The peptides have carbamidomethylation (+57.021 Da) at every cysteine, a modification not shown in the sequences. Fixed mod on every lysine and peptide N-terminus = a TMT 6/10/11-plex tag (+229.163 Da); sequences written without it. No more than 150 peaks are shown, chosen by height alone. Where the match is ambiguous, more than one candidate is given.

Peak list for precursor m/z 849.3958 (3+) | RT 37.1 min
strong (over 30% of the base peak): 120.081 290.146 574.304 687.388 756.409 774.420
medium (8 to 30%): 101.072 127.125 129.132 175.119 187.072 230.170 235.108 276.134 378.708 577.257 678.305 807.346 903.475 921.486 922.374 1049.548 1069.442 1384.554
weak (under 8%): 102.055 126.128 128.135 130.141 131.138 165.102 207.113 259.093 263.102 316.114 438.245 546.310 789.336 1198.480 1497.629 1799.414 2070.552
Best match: NTEISFQLGEEFDETTADDR, probability 0.99
PTMs: only the fixed ones | Calculated mass: 2545.1659 Da | Precursor error: -0.1 ppm | Explained intensity: 95% | Bonds covered: 14 of 19 | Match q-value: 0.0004 | Protein match: Fatty acid-binding protein, brain (FABP7, O15540) | Organism: Homo sapiens | Residues whose order the peaks leave open: N1-E3, G9-E10, T16-D18
Fragment assignments:
- immonium Q, 101.072
- immonium E, 102.055
- immonium F, 120.081
- reporter ion, 126.128
- reporter ion, 127.125
- reporter ion, 128.135
- reporter ion, 129.132
- reporter ion, 130.141
- reporter ion, 131.138
- y_1, 175.119
- int GE, 187.072
- int SF-CO, 207.113
- tag ion, 230.170
- int SF, 235.108
- int EE, 259.093
- int FD, 263.102
- int FQ, 276.134
- y_2, 290.146
- int GEE, 316.114
- a_3, 546.310
- b_3, 574.304
- y_5, 577.257
- y_6, 678.305
- b_4, 687.388
- b_5-H2O, 756.409
- b_5, 774.420
- y_7-H2O, 789.336
- y_7, 807.346
- b_6-H2O, 903.475
- b_6, 921.486
- y_8, 922.374
- b_7, 1049.548
- y_9, 1069.442
- y_10, 1198.480
- y_12, 1384.554
- y_13, 1497.629

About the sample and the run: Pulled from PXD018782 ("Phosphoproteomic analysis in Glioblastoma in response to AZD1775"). This one is from Homo sapiens. enzyme=trypsin. For these spectra the fragmentation method was HCD.